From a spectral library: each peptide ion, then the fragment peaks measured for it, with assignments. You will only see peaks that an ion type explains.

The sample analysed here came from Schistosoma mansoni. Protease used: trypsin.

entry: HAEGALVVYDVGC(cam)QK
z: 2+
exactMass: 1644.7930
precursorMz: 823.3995
|| ProductMz || I(rel) || Ion ||
|| 759.412 || 0.333 || b8-H2O+ ||
|| 678.352 || 0.377 || b7+ ||
|| 591.292 || 0.349 || y5+ ||
|| 579.288 || 0.291 || b6+ ||
|| 492.225 || 0.336 || y4+ ||
|| 466.205 || 0.279 || b5+ ||
|| 320.135 || 0.374 || b3-H2O+ ||
|| 258.143 || 0.301 || y2-NH3+ ||
|| 209.104 || 0.757 || b2+ ||
|| 181.109 || 0.397 || a2+ ||
|| 147.112 || 0.653 || y1+ ||
|| 136.076 || 0.755 || imm Y ||
|| 130.086 || 0.368 || y1-NH3+ ||
|| 129.102 || 1.000 || y1-H2O+ ||
Confidence: 99%

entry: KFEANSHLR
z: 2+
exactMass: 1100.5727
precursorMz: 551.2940
|| ProductMz || I(rel) || Ion ||
|| 973.488 || 0.346 || y8+ ||
|| 826.415 || 0.233 || y7+ ||
|| 697.378 || 0.117 || y6+ ||
|| 626.332 || 0.023 || y5+ ||
|| 609.312 || 0.030 || y5-NH3+ ||
|| 512.292 || 0.032 || y4+ ||
|| 405.213 || 0.028 || b3+ ||
|| 288.201 || 0.023 || y2+ ||
|| 175.119 || 0.361 || y1+ ||
|| 158.092 || 0.061 || y1-NH3+ ||
|| 120.081 || 0.158 || imm F ||
|| 112.087 || 0.040 || imm R-NH3 ||
|| 110.071 || 0.228 || imm H ||
|| 102.055 || 0.057 || imm E ||
|| 101.108 || 0.067 || a1+ ||
|| 86.097 || 0.354 || imm L/I ||
|| 84.081 || 1.000 || imm K-NH3 ||
|| 84.045 || 0.097 || imm E-H2O ||
Confidence: 99%

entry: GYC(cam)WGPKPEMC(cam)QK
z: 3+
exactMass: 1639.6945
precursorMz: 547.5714
|| ProductMz || I(rel) || Ion ||
|| 1074.508 || 0.084 || y9+ ||
|| 1017.483 || 0.079 || y8+ ||
|| 792.337 || 0.900 || y6+ ||
|| 710.811 || 0.049 || y11++ ||
|| 695.284 || 0.056 || y5+ ||
|| 566.245 || 0.127 || y4+ ||
|| 435.201 || 0.059 || y3+ ||
|| 404.138 || 0.031 || int(C(cam)WG) ||
|| 381.122 || 0.068 || b3+ ||
|| 289.097 || 0.042 || int(C(cam)Q) ||
|| 283.176 || 0.065 || int(GPK) ||
|| 275.172 || 0.043 || y2+ ||
|| 258.145 || 0.114 || y2-NH3+ ||
|| 257.161 || 0.042 || y2-H2O+ ||
|| 227.103 || 0.097 || int(PE) ||
|| 226.155 || 0.246 || int(PK) ||
|| 221.091 || 0.063 || b2+ ||
|| 193.097 || 0.832 || a2+ ||
|| 159.092 || 0.220 || imm W ||
|| 155.082 || 0.096 || int(GP) ||
|| 147.113 || 0.137 || y1+ ||
|| 136.076 || 1.000 || imm Y ||
|| 133.043 || 0.424 || imm C(cam) ||
|| 130.086 || 0.107 || y1-NH3+ ||
|| 129.103 || 0.661 || y1-H2O+ ||
|| 127.087 || 0.135 || int(GP-CO) ||
Confidence: 99%

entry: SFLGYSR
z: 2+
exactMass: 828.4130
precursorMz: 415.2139
|| ProductMz || I(rel) || Ion ||
|| 595.320 || 0.188 || y5+ ||
|| 482.236 || 0.207 || y4+ ||
|| 465.209 || 0.021 || y4-NH3+ ||
|| 425.214 || 0.024 || y3+ ||
|| 262.150 || 0.022 || y2+ ||
|| 245.124 || 0.063 || y2-NH3+ ||
|| 235.106 || 0.078 || b2+ ||
|| 221.091 || 0.015 || int(GY) ||
|| 207.112 || 0.550 || a2+ ||
|| 193.097 || 0.023 || int(GY-CO) ||
|| 175.119 || 0.146 || y1+ ||
|| 171.112 || 0.057 || int(LG) ||
|| 158.092 || 0.052 || y1-NH3+ ||
|| 143.118 || 0.048 || int(LG-CO) ||
|| 136.076 || 0.142 || imm Y ||
|| 120.081 || 0.273 || imm F ||
|| 112.087 || 0.029 || imm R-NH3 ||
|| 86.097 || 1.000 || imm L/I ||
|| 60.045 || 0.057 || a1+ ||
Confidence: 98%